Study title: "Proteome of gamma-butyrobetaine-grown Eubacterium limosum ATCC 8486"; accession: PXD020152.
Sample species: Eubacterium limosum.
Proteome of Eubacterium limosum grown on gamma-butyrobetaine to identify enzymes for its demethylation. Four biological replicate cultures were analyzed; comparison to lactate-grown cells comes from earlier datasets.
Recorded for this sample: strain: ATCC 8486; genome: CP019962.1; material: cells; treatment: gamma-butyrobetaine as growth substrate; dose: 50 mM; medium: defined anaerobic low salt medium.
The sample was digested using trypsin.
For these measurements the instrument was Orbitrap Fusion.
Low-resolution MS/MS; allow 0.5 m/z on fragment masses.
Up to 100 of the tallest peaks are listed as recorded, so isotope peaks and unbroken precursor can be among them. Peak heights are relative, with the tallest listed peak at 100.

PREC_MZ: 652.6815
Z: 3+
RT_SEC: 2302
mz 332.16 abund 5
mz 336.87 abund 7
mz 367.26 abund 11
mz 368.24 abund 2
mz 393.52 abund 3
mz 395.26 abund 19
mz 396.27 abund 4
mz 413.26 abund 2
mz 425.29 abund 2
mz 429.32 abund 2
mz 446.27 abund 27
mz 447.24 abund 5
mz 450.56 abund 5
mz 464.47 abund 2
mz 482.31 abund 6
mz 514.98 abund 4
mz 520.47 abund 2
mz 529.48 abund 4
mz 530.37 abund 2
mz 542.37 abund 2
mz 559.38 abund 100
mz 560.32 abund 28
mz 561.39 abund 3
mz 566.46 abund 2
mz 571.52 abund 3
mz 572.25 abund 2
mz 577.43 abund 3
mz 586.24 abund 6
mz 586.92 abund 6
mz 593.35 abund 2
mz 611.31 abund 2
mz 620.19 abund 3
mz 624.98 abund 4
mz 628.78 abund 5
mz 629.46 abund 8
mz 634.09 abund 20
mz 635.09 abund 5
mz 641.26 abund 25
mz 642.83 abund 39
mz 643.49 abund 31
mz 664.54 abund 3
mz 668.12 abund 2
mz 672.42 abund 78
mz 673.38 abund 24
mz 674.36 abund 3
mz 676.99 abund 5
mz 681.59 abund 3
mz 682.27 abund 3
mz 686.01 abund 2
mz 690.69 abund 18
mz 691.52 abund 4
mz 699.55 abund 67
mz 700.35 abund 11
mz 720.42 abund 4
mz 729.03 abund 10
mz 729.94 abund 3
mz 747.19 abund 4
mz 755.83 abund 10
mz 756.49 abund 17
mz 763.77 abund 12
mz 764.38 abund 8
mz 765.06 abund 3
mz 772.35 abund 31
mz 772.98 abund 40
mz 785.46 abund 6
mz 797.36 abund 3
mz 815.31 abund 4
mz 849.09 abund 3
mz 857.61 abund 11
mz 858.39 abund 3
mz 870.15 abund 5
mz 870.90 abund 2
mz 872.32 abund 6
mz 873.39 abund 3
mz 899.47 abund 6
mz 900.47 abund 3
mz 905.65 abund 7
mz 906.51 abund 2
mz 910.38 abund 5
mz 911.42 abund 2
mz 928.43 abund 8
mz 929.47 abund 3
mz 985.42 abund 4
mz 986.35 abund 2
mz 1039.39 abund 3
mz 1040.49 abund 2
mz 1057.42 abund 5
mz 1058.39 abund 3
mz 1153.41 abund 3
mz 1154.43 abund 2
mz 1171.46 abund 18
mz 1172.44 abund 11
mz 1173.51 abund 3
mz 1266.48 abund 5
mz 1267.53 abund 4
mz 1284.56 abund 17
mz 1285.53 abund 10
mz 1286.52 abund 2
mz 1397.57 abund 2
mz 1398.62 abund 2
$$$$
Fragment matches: 559.38: y5, 672.42: y6, 699.55: b13(2+), 642.83: b12(2+), 772.35: y14(2+), 560.32: y5+i, 446.27: y4, 673.38: y6+i, 634.09: b12-H2O(2+), 395.26: b4-H2O, 1171.46: b11, 1284.56: b12, 1172.44: b11+i, 857.61: y16(2+), 1285.53: b12+i, 755.83: b14(2+), 729.03: y13(2+), 629.46: b6, 928.43: b9, 586.24: b11(2+), 899.47: y8, 482.31: b5-H2O, 785.46: y7, 447.24: y4+i, 332.16: y3, 815.31: b8, 396.27: b4-H2O+i, 514.98: y9(2+), 571.52: y10(2+), 929.47: b9+i, 797.36: b8-H2O, 900.47: y8+i, 664.54: y12(2+), 413.26: b4, 611.31: b6-H2O
What it could be:
- ELGLSEDALENLIINNAK	0.95
Modifications: none
Calculated mass: 1955.0211 Da
Intensity explained: 63%
Backbone bonds with an ion: 12 of 17
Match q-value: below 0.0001
Taxon: Eubacterium limosum